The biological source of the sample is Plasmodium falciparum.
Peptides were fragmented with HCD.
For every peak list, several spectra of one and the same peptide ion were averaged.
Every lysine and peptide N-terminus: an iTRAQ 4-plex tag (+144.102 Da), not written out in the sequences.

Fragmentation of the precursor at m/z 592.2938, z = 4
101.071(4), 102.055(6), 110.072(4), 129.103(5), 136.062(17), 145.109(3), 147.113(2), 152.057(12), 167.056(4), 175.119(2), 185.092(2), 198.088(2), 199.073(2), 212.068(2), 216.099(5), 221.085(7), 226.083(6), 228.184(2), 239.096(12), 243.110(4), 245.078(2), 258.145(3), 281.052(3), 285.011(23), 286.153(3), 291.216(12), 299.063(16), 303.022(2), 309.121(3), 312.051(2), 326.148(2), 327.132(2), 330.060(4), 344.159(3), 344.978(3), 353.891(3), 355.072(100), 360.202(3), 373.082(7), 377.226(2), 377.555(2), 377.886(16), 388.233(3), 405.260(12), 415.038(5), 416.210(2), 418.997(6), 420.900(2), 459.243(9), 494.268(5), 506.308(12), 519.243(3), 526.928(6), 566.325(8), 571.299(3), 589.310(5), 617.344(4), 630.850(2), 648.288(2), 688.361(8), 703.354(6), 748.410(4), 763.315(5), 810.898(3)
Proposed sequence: TNQTNQTNQTNQTNQTNK - 90%
Monoisotopic mass: 2365.1462 Da
Ion assignments:
immonium Q 101.07
cleaved tag 145.11
y1 291.22
b2 360.20
y2-NH3 388.23
y2 405.26
y3 506.31
b4-H2O 571.30
b4 589.31
y4-NH3 617.34
b5 703.35
y5 748.41